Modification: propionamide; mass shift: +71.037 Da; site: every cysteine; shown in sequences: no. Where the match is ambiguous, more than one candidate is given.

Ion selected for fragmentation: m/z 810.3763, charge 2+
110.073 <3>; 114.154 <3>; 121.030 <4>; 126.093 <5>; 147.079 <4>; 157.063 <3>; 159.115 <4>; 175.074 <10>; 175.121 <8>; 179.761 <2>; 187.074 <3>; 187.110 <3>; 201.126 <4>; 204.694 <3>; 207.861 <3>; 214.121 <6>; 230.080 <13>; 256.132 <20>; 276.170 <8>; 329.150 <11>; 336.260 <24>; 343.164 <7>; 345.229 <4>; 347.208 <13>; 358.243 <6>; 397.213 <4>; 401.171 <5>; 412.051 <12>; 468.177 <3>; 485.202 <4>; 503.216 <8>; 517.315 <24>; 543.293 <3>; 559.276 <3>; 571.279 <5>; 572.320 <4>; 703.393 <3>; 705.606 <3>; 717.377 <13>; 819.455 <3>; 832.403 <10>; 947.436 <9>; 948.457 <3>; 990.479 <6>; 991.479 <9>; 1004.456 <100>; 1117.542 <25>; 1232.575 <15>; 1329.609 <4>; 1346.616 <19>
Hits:
1. SSVNDIGDDWK[+56.0262]ATR - 90%
Mods: propionylation on K11
Molecular formula: C68H106N20O26
Theoretical neutral mass: 1618.7587 Da
Precursor mass error: -12.8 ppm
Backbone bonds with an ion: 11 of 13
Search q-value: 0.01
Organism: Gallus gallus
Residues the ladder does not order: W10-K11
Peaks accounted for: 175.121 (y1) | 276.170 (y2) | 347.208 (y3) | 717.377 (y5) | 832.403 (y6) | 947.436 (y7) | 1004.456 (y8) | 1117.542 (y9) | 559.276 (y9++) | 1232.575 (y10) | 1346.616 (y11) | 175.074 (b2) | 503.216 (b5) | 1329.609 (y11-NH3) | 157.063 (b2-H2O) | 256.132 (b3-H2O) | 485.202 (b5-H2O) | 147.079 (a2) | 543.293 (internal-WK[+56.0262]AT)

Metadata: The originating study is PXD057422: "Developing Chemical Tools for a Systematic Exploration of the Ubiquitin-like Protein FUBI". The sample originates from Homo sapiens. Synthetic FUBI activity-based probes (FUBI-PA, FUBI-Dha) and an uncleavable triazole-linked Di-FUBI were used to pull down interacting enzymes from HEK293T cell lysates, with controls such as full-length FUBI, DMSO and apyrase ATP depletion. Sample conditions: strain: HEK293T; material: cell lysate pulldown; extract: neutravidin affinity pulldown. Enzyme: trypsin. The data come from Orbitrap Exploris 480. Multiply charged fragments may be listed at their singly charged m/z, since the data were charge-deconvoluted.